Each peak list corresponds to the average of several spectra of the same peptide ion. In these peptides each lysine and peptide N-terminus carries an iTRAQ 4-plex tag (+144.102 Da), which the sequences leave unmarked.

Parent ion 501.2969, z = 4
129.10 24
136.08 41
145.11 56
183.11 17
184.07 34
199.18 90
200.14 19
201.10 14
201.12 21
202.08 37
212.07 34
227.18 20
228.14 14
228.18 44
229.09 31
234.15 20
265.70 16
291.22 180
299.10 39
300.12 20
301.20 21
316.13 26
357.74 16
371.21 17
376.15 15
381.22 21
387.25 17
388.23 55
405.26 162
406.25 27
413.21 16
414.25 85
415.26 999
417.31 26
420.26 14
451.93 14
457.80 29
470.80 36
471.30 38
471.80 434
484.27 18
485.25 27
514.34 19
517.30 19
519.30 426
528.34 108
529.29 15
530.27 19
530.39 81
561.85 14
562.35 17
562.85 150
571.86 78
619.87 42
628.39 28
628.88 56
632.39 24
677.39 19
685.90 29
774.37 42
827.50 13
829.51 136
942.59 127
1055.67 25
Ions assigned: y1 +K 291.22, y2 +N 405.26, y3 +N 519.30, y4 +I 632.39, b1 +K 417.31, b2 +I 530.39, b2 2+ 265.70, b4 2+ +PS 357.74, b5 +D 829.51, b5 2+ 415.26, b6 +I 942.59, b6 2+ 471.80, b7 +I 1055.67, b7 2+ 528.34, b8 2+ +S 571.86, b9 2+ +N 628.88, b10 2+ +N 685.90, y2-H2O 387.25, y2-NH3 388.23, b5-H2O 2+ 406.25, b8-H2O 2+ 562.85, b9-H2O 2+ 619.87, b10-NH3 2+ 677.39, IS-H2O internal 183.11, SN-H2O internal 184.07, II-CO internal 199.18, NI-CO internal 200.14, NN-CO internal 201.10, IS internal 201.12, SN internal 202.08, II internal 227.18, NI internal 228.14, NN internal 229.09, PSD internal 300.12, SNN internal 316.13, IPSD internal 413.21, whole tag 145.11
Sequence: KIPSDIISNNINNK
Match confidence: confident
Modified residues: only the fixed ones
Formula: C79[13C]9H152N23[15N]3O26
Explained intensity: 83%
Cleavages seen: 12 of 13
Residues whose order the peaks leave open: P3-S4

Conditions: The sample analysed here came from Plasmodium falciparum. These are HCD spectra.